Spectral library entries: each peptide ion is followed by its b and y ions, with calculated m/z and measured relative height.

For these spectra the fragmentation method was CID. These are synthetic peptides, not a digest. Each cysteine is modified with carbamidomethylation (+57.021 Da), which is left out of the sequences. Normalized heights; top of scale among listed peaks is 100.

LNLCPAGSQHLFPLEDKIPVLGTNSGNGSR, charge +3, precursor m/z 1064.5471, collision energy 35
341.218 <2> [b3]
490.237 <1> [y5]
501.249 <3> [b4]
577.269 <2> [y6]
579.797 <3> [y12++]
636.339 <3> [y13++]
669.339 <2> [b6]
691.312 <4> [y7]
700.386 <7> [y14++]
718.361 <1> [b13++]
757.900 <4> [y15++]
774.903 <2> [b14++]
792.359 <4> [y8]
813.392 <2> [b8]
822.421 <2> [y16++]
839.424 <6> [b15++]
849.381 <20> [y9]
878.963 <2> [y17++]
896.938 <5> [b16++]
927.489 <22> [y18++]
941.451 <2> [b9]
960.985 <7> [b17++]
962.465 <17> [y10]
1001.024 <10> [y19++]
1017.527 <85> [b18++]
1078.510 <3> [b10]
1115.588 <6> [b20++]
1126.095 <3> [y21++]
1158.586 <100> [y12]
1172.130 <5> [b21++]
1190.124 <3> [y22++]
1191.594 <10> [b11]
1200.641 <3> [b22++]
1233.640 <6> [y23++]
1251.165 <2> [b23++]
1262.151 <12> [y24++]
1271.670 <11> [y13]
1297.670 <4> [y25++]
1338.662 <21> [b12]
1346.196 <83> [y26++]
1351.702 <2> [b25++]
1380.213 <2> [b26++]
1399.765 <3> [y14]
1426.211 <4> [y27++]
1435.715 <2> [b13]
1437.234 <2> [b27++]
1482.753 <5> [y28++]
1514.792 <1> [y15]
1548.799 <2> [b14]
1677.842 <2> [b15]
1792.869 <3> [b16]
1853.972 <1> [y18]
1920.964 <1> [b17]

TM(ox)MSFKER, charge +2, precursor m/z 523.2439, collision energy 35
175.119 <13> [y1]
249.090 <22> [b2]
304.162 <13> [y2]
380.131 <4> [b3]
399.202 <17> [y6++]
432.257 <13> [y3]
467.163 <4> [b4]
472.720 <26> [y7++]
579.325 <17> [y4]
666.357 <43> [y5]
797.397 <100> [y6]
871.369 <13> [b7]

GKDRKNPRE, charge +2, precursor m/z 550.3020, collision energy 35
186.124 <3> [b2]
301.151 <1> [b3]
398.725 <1> [b7++]
400.230 <100> [y6++]
401.214 <15> [y3]
457.252 <21> [b4]
476.775 <96> [b8++]
515.257 <18> [y4]
521.791 <4> [y8++]
585.347 <7> [b5]
643.352 <21> [y5]
699.390 <15> [b6]

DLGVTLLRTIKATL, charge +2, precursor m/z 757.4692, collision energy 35
229.118 <3> [b2]
233.150 <1> [y2]
286.140 <8> [b3]
304.187 <2> [y3]
385.208 <5> [b4]
432.282 <15> [y4]
458.303 <2> [y8++]
485.290 <3> [b9++]
486.256 <3> [b5]
514.845 <3> [y9++]
541.832 <4> [b10++]
545.366 <5> [y5]
565.369 <10> [y10++]
599.340 <12> [b6]
605.880 <9> [b11++]
614.903 <7> [y11++]
641.398 <100> [b12++]
643.414 <26> [y12++]
646.413 <8> [y6]
691.922 <71> [b13++]
699.956 <68> [y13++]
712.424 <24> [b7]
802.515 <14> [y7]
868.525 <13> [b8]
915.599 <15> [y8]
969.573 <12> [b9]
1028.683 <10> [y9]
1082.657 <70> [b10]
1129.730 <25> [y10]
1210.752 <15> [b11]
1281.789 <7> [b12]
1285.820 <3> [y12]

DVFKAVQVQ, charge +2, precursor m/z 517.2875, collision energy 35
147.076 <7> [y1]
215.103 <28> [b2]
246.145 <59> [y2]
330.689 <2> [b6++]
362.171 <13> [b3]
374.203 <66> [y3]
394.719 <8> [b7++]
410.240 <19> [y7++]
444.253 <20> [b8++]
459.774 <14> [y8++]
473.272 <29> [y4]
490.266 <34> [b4]
544.309 <23> [y5]
561.303 <19> [b5]
660.372 <92> [b6]
672.404 <21> [y6]
788.430 <97> [b7]
819.472 <86> [y7]
887.499 <100> [b8]

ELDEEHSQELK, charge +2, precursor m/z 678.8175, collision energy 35
260.197 <43> [y2]
500.241 <29> [y8++]
549.223 <29> [b9++]
557.754 <100> [y9++]
604.330 <86> [y5]
605.765 <29> [b10++]
614.296 <100> [y10++]
616.246 <14> [b5]
741.389 <86> [y6]
753.305 <43> [b6]
870.432 <57> [y7]
968.396 <14> [b8]
999.474 <29> [y8]
1097.438 <71> [b9]
1114.501 <43> [y9]
1210.522 <43> [b10]

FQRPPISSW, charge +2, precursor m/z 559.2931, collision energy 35
205.097 <100> [y1]
276.134 <19> [b2]
292.129 <100> [y2]
379.161 <29> [y3]
413.732 <5> [b7++]
432.235 <95> [b3]
457.248 <52> [b8++]
485.759 <5> [y8++]
529.288 <14> [b4]
589.298 <5> [y5]
686.351 <90> [y6]
739.425 <95> [b6]
826.457 <81> [b7]
842.452 <52> [y7]
913.489 <76> [b8]

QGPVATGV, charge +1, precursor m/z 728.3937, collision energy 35
283.140 <2> [b3]
347.193 <40> [y4]
382.208 <30> [b4]
453.246 <88> [b5]
543.314 <100> [y6]
554.293 <88> [b6]
600.335 <10> [y7]
611.315 <38> [b7]

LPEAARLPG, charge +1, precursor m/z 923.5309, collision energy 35
340.187 <2> [b3]
411.224 <6> [b4]
442.277 <4> [y4]
482.261 <27> [b5]
513.314 <5> [y5]
584.352 <76> [y6]
638.362 <100> [b6]
713.394 <25> [y7]
751.446 <38> [b7]
810.447 <5> [y8]
848.499 <48> [b8]

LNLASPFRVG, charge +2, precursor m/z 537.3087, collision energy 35
175.108 <2> [y2]
228.134 <40> [b2]
331.209 <6> [y3]
331.685 <2> [y6++]
341.218 <32> [b3]
367.203 <10> [y7++]
412.255 <29> [b4]
423.745 <5> [y8++]
450.259 <9> [b8++]
478.277 <8> [y4]
480.767 <28> [y9++]
499.287 <59> [b5]
575.330 <85> [y5]
662.362 <100> [y6]
733.399 <77> [y7]
743.409 <2> [b7]
846.483 <45> [y8]
899.510 <8> [b8]
960.526 <2> [y9]

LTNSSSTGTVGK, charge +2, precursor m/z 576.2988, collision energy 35
204.134 <7> [y2]
215.139 <17> [b2]
303.203 <7> [y3]
329.182 <4> [b3]
404.250 <5> [y4]
412.211 <2> [y9++]
416.214 <12> [b4]
461.272 <10> [y5]
469.233 <18> [y10++]
503.246 <3> [b5]
519.757 <35> [y11++]
562.320 <11> [y6]
649.352 <30> [y7]
691.326 <1> [b7]
736.384 <48> [y8]
748.347 <2> [b8]
823.416 <38> [y9]
849.395 <2> [b9]
937.458 <100> [y10]
948.463 <6> [b10]
1005.485 <2> [b11]
1038.506 <5> [y11]

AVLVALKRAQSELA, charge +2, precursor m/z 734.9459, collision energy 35
284.197 <26> [b3]
332.182 <1> [y3]
383.265 <13> [b4]
387.709 <2> [y7++]
419.214 <7> [y4]
426.295 <7> [b8++]
451.756 <1> [y8++]
454.302 <22> [b5]
461.813 <6> [b9++]
508.298 <15> [y9++]
525.843 <11> [b10++]
543.817 <16> [y10++]
547.272 <9> [y5]
567.386 <15> [b6]
569.359 <22> [b11++]
593.351 <18> [y11++]
618.309 <13> [y6]
633.880 <70> [b12++]
649.893 <50> [y12++]
690.422 <100> [b13++]
695.481 <16> [b7]
699.427 <48> [y13++]
774.410 <38> [y7]
851.583 <15> [b8]
902.505 <43> [y8]
922.620 <15> [b9]
1015.589 <33> [y9]
1050.678 <19> [b10]
1086.627 <39> [y10]
1137.710 <3> [b11]
1185.695 <14> [y11]
1266.753 <3> [b12]
1298.779 <3> [y12]